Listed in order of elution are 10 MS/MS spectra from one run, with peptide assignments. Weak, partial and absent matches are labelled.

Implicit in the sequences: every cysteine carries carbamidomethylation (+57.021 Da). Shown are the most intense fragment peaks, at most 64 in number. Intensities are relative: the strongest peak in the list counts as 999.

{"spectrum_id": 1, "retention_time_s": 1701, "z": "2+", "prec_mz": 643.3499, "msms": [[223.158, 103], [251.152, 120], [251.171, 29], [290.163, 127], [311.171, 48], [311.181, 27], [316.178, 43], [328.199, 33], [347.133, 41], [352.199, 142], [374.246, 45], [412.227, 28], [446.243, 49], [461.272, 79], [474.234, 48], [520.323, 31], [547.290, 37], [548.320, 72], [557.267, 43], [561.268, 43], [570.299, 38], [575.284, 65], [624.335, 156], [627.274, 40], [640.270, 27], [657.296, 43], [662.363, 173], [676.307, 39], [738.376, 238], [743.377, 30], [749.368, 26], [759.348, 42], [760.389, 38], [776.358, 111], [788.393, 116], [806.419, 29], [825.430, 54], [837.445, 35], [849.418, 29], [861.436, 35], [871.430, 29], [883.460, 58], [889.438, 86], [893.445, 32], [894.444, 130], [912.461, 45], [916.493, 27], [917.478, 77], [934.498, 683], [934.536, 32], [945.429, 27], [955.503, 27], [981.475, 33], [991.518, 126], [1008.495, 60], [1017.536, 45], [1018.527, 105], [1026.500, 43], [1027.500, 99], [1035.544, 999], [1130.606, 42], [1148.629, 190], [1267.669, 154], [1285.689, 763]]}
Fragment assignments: 374.246 -> y3; 461.272 -> y4; 624.335 -> y5; 738.376 -> y6; 837.445 -> y7; 934.498 -> y8; 1035.544 -> y9; 1148.629 -> y10; 251.152 -> b2; 352.199 -> b3; 548.320 -> b5; 662.363 -> b6; 825.430 -> b7; 912.461 -> b8; 1026.500 -> b9; 570.299 -> b10^2; 916.493 -> y8-H2O; 917.478 -> y8-NH3; 1017.536 -> y9-H2O; 1018.527 -> y9-NH3; 1130.606 -> y10-H2O; 894.444 -> b8-H2O; 1008.495 -> b9-H2O; 223.158 -> a2; 520.323 -> a5; 1285.689 -> precursor; 311.171 -> PVN internal; 474.234 -> PVNY internal; 561.268 -> PVNYS internal
Putative IDs:
1. HITPVNYSNLK (confidence 99%)
Mods: none | Chemical formula: C58H92N16O17 | Protein: Lumican (lum, A0A8C9YRR8) | Precursor neutral mass: 1284.685 Da

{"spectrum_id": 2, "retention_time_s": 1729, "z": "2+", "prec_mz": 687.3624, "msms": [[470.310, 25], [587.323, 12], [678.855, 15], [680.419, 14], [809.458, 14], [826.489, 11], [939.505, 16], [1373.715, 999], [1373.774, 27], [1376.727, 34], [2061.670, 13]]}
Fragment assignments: 470.310 -> y4; 826.489 -> y7; 587.323 -> y10^2; 680.419 -> y6-NH3; 809.458 -> y7-NH3; 678.855 -> precursor-NH3^2; 1373.715 -> precursor
Putative IDs:
1. AEAFEEARPVVR (confidence 90%)
Mods: none | Chemical formula: C60H96N18O19 | Precursor neutral mass: 1372.710 Da

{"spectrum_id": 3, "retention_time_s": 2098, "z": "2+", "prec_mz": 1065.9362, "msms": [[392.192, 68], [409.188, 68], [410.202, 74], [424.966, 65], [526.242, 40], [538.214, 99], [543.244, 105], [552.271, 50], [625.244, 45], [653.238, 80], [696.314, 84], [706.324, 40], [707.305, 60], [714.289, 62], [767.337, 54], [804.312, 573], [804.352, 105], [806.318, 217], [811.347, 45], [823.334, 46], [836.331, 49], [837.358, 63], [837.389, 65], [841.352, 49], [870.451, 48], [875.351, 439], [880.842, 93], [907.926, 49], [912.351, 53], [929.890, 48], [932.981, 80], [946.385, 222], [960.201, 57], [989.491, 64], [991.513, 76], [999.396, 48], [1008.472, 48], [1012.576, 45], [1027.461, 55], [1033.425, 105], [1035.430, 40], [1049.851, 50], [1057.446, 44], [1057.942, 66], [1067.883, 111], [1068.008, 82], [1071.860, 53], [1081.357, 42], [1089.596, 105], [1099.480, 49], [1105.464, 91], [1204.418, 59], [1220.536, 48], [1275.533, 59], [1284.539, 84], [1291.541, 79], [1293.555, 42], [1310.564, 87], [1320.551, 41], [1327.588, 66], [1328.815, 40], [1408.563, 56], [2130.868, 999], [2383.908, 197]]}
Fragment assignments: 804.312 -> y6; 875.351 -> y7; 946.385 -> y8; 1033.425 -> y9; 1320.551 -> y12; 811.347 -> b8; 543.244 -> b6-H2O; 2130.868 -> precursor
Putative IDs:
1. SVSTADYSTDASAAPCCDPR (confidence 90%)
Mods: only the fixed ones | Chemical formula: C84H131N25O36S2 | Protein: Arylsulfatase G (arsg, A0A8D0ABN3) | Precursor neutral mass: 2129.858 Da

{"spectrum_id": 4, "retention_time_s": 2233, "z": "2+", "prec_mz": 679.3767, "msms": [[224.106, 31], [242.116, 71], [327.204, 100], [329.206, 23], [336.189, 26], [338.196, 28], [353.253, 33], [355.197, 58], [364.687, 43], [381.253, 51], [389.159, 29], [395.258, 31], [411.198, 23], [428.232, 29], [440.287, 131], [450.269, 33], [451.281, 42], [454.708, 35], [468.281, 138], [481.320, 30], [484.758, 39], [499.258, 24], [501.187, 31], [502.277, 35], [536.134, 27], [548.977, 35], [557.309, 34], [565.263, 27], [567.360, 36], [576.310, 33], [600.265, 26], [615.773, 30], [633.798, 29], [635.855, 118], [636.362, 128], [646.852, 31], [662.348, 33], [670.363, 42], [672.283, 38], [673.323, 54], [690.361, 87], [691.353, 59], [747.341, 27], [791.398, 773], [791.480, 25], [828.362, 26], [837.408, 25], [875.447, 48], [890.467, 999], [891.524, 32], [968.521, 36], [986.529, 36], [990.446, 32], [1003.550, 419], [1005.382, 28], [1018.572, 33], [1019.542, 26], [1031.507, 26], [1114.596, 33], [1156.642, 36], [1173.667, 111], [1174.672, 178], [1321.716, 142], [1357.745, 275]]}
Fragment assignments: 576.310 -> y5; 690.361 -> y6; 791.398 -> y7; 890.467 -> y8; 1003.550 -> y9; 502.277 -> y9^2; 1173.667 -> y11; 635.855 -> y12^2; 242.116 -> b3; 355.197 -> b4; 468.281 -> b5; 567.360 -> b6; 673.323 -> y6-NH3; 986.529 -> y9-NH3; 1156.642 -> y11-NH3; 224.106 -> b3-H2O; 450.269 -> b5-H2O; 327.204 -> a4; 440.287 -> a5; 670.363 -> precursor-H2O^2; 1357.745 -> precursor; 636.362 -> y12^2 13C
Putative IDs:
1. SPGLIVTNSNTVR (confidence 99%)
Mods: none | Chemical formula: C57H100N18O20 | Protein: Vitamin K-dependent protein C (c1r, A0A8C9YN25) | Precursor neutral mass: 1356.739 Da

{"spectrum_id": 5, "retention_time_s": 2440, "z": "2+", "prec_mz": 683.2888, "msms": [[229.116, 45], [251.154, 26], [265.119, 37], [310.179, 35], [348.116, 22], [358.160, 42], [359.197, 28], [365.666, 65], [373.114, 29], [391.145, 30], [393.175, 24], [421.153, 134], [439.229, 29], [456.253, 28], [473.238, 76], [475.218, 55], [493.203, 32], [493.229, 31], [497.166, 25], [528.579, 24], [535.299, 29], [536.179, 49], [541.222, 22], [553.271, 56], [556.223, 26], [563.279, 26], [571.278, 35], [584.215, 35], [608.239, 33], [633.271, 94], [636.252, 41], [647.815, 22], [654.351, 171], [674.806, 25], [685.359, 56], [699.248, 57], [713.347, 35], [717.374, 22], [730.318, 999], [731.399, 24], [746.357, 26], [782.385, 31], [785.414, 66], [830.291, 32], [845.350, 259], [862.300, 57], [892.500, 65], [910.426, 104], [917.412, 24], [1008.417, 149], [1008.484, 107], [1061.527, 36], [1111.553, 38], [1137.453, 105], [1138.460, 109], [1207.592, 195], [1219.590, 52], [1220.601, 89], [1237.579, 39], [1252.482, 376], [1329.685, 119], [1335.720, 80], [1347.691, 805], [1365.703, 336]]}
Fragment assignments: 310.179 -> y2; 473.238 -> y3; 633.271 -> y4; 730.318 -> y5; 365.666 -> y5^2; 845.350 -> y6; 1008.417 -> y7; 1137.453 -> y8; 1252.482 -> y9; 229.116 -> b2; 358.160 -> b3; 636.252 -> b5; 373.114 -> DPC internal; 421.153 -> PCY internal; 536.179 -> YDPC internal; 584.215 -> PCYY internal; 1138.460 -> y8 13C
Putative IDs:
1. LDEYDPCYYK (confidence 99%)
Mods: only the fixed ones | Chemical formula: C62H84N12O21S | Protein: Hexosyltransferase (LOC116055449, A0A8C9X021) | Precursor neutral mass: 1364.563 Da

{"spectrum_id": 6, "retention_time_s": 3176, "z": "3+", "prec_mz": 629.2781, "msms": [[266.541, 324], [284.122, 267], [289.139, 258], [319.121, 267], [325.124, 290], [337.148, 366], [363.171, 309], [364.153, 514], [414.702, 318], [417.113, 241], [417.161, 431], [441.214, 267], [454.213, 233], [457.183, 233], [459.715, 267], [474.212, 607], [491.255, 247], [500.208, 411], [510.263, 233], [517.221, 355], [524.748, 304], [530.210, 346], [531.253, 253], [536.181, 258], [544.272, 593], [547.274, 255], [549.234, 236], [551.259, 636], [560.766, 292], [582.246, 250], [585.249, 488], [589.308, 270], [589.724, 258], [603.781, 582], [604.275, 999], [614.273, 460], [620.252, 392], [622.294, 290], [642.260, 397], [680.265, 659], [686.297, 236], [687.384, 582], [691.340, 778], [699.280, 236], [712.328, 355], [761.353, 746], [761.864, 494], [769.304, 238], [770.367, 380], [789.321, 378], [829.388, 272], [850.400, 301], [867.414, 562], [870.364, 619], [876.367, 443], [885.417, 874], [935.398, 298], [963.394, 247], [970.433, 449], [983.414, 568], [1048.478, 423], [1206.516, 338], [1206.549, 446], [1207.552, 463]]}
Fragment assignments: 544.272 -> y5; 691.340 -> y6; 414.702 -> y7^2; 885.417 -> y8; 1048.478 -> y9; 524.748 -> y9^2; 1206.549 -> y11; 603.781 -> y11^2; 761.353 -> y14^2; 680.265 -> b6; 870.364 -> b16^2; 867.414 -> y8-H2O; 551.259 -> y10-H2O^2; 457.183 -> GHFD internal; 1207.552 -> y11 13C
Putative IDs:
1. CGFTDVSAYGHFDGQPK (confidence 99%)
Mods: only the fixed ones | Chemical formula: C83H116N22O27S | Protein: Matrix metallopeptidase 30 (mmp30, A0A8C9YZN0) | Precursor neutral mass: 1884.812 Da

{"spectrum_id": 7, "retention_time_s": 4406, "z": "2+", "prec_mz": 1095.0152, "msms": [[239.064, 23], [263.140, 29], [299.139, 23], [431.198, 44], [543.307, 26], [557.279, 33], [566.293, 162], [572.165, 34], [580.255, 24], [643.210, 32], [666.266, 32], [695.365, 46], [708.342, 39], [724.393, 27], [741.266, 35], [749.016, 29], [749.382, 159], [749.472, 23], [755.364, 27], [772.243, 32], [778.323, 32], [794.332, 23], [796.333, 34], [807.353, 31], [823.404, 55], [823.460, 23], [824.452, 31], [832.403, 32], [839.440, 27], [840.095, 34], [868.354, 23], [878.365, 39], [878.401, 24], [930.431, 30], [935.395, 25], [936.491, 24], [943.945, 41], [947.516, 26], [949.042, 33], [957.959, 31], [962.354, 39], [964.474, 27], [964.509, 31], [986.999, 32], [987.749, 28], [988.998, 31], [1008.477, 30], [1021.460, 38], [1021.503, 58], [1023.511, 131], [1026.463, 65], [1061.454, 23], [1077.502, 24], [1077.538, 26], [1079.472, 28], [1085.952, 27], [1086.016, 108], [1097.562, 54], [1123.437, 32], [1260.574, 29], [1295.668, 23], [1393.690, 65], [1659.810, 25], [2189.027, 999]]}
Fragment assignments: 566.293 -> y4; 823.404 -> y6; 936.491 -> y7; 1023.511 -> y8; 1021.503 -> y18^2; 794.332 -> b7; 1077.538 -> y9-NH3; 878.365 -> b8-NH3; 1077.502 -> b10-H2O; 1086.016 -> precursor-H2O^2
Putative IDs:
1. FQTSNSETTVASLEQYVER (confidence 90%)
Mods: none | Chemical formula: C93H145N25O36 | Protein: Endoplasmin (hsp90b1, A0A8C9Y0S0) | Precursor neutral mass: 2188.016 Da

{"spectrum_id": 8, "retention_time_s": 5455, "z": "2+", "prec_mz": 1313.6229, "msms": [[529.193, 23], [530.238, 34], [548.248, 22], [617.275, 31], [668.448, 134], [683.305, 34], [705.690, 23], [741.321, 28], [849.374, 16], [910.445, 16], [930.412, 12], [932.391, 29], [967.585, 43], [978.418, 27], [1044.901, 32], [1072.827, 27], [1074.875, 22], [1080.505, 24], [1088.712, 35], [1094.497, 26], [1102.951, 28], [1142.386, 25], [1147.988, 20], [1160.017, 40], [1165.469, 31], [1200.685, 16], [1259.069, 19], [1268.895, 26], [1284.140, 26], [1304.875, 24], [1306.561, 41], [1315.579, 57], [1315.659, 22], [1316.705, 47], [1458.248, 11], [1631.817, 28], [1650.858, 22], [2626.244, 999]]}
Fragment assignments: 668.448 -> y6; 548.248 -> b5; 849.374 -> b8; 978.418 -> b9; 1631.817 -> y16-NH3; 530.238 -> b5-H2O; 2626.244 -> precursor
Putative IDs:
1. NAFSQDVSEFGMDGSSGELPLVAIR (confidence 60%)
2. something unlisted (confidence 40%)
Precursor neutral mass: 2625.231 Da

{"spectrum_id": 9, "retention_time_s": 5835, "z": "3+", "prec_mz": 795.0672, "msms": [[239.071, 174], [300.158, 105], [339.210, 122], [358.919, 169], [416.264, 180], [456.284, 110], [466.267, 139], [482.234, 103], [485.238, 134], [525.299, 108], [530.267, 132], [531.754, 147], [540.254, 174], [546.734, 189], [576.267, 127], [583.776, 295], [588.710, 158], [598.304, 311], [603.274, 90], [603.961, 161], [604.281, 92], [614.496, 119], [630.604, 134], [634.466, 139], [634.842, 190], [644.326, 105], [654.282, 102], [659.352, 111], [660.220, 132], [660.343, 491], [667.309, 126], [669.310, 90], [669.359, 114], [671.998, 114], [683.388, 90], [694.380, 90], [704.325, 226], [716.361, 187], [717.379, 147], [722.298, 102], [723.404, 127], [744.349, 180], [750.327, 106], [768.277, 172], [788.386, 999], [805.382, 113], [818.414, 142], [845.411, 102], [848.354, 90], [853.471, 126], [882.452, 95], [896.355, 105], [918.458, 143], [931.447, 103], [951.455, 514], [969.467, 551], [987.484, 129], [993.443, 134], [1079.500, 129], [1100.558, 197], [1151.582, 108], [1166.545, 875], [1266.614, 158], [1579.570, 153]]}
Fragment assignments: 416.264 -> y3; 659.352 -> y5; 788.386 -> y6; 951.455 -> y7; 1079.500 -> y8; 540.254 -> y8^2; 1166.545 -> y9; 583.776 -> y9^2; 603.274 -> b6; 716.361 -> b7; 918.458 -> b9; 531.754 -> y8-NH3^2; 882.452 -> y15-NH3^2; 987.484 -> b10-H2O; 1100.558 -> b11-H2O
Putative IDs:
1. AATIMDITTSLVSQYEDQLQR (confidence 90%)
Mods: none | Chemical formula: C101H167N27O37S | Precursor neutral mass: 2382.180 Da

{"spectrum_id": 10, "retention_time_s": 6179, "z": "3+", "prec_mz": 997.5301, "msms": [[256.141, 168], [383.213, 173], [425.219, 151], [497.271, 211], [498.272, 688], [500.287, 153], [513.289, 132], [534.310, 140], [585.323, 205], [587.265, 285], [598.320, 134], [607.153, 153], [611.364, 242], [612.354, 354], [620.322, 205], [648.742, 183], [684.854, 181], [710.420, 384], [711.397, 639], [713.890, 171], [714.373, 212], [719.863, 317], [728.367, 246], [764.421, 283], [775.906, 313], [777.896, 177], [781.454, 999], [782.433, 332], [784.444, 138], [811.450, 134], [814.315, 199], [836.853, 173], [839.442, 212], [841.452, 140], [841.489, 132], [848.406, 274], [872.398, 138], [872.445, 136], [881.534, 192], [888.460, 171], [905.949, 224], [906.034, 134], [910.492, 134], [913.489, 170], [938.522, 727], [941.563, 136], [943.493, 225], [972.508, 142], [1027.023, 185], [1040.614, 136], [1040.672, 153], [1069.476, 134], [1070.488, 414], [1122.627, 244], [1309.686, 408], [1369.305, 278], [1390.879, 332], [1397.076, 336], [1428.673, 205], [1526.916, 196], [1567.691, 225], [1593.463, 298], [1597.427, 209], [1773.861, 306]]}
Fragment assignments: 498.272 -> y4; 611.364 -> y5; 710.420 -> y6; 781.454 -> y7; 1309.686 -> y12; 1027.023 -> y19^2; 497.271 -> b6; 598.320 -> b7; 711.397 -> b8; 782.433 -> b9; 938.522 -> b11; 764.421 -> b9-H2O
Putative IDs:
1. TGPAVATLAGVTEAESLIADNEVAVIGFFK (confidence 90%)
Mods: none | Chemical formula: C135H216N32O44 | Protein: Protein disulfide-isomerase (p4hb, A0A8C9YQC7) | Precursor neutral mass: 2989.568 Da

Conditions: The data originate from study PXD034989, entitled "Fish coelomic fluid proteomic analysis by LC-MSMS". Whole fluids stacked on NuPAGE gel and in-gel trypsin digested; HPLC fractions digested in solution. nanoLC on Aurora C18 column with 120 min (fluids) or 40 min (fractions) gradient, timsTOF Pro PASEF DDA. For digestion, trypsin was used. The instrument in this experiment was timsTOF Pro.